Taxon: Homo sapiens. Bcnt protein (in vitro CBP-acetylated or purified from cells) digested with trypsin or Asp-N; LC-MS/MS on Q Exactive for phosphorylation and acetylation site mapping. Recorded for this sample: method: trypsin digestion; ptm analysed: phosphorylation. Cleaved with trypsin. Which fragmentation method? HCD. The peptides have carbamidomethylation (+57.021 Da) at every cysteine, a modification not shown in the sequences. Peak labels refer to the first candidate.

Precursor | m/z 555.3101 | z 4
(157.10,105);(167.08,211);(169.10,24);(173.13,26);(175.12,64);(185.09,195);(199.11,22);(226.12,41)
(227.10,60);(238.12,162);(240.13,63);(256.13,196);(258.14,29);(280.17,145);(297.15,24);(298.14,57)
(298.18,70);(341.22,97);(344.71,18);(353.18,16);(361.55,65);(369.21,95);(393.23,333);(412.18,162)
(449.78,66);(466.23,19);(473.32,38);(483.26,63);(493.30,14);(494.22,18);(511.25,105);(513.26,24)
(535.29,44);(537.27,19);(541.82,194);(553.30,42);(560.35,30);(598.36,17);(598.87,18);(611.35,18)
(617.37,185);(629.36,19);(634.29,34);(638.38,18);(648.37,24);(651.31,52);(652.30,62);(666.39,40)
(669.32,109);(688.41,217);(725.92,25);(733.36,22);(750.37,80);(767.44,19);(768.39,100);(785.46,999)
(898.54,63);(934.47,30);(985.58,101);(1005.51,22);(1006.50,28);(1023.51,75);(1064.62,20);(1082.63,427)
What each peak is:
  175.12 y1 +R
  473.32 y4 +GLK
  560.35 y5 +S
  617.37 y6 +G
  688.41 y7 +A
  344.71 y7^2
  785.46 y8 +P
  393.23 y8^2
  898.54 y9 +L
  449.78 y9^2
  985.58 y10 +S
  493.30 y10^2
  1082.63 y11 +P
  541.82 y11^2
  361.55 y11^3
  598.36 y12^2 +L
  725.92 y15^2 +PSA
  258.14 b2 +EK
  483.26 b4 +PQ
  669.32 b6 +AN(+0.98)
  768.39 b7 +V
  1023.51 b10 +PSA
  1064.62 y11-H2O
  240.13 b2-H2O
  169.10 b3-H2O^2
  466.23 b4-NH3
  537.27 b5-NH3
  651.31 b6-H2O
  652.30 b6-NH3
  750.37 b7-H2O
  934.47 b9-H2O
  1005.51 b10-H2O
  157.10 internal PS-CO
  167.08 internal PS-H2O
  185.09 internal PS
  226.12 internal PQ
  238.12 internal PSA-H2O
  256.13 internal PSA
  280.17 internal LPS-H2O
  297.15 internal PQA
  298.18 internal LPS
  369.21 internal PSAL
  412.18 internal PQAN(+0.98)
  511.25 internal PQAN(+0.98)V
  553.30 internal PSALPS
  598.87 y12^2+i
Candidates:
1. EKPQAN(+0.98)VPSALPSLPAGSGLKR, probability 55%
2. EKPQ(+0.98)ANVPSALPSLPAGSGLKR, probability 40%
Protein: Craniofacial development protein 1 (CFDP1, Q9UEE9); Residues: 199-220; Organism: Homo sapiens; Precursor neutral mass: 2217.211 Da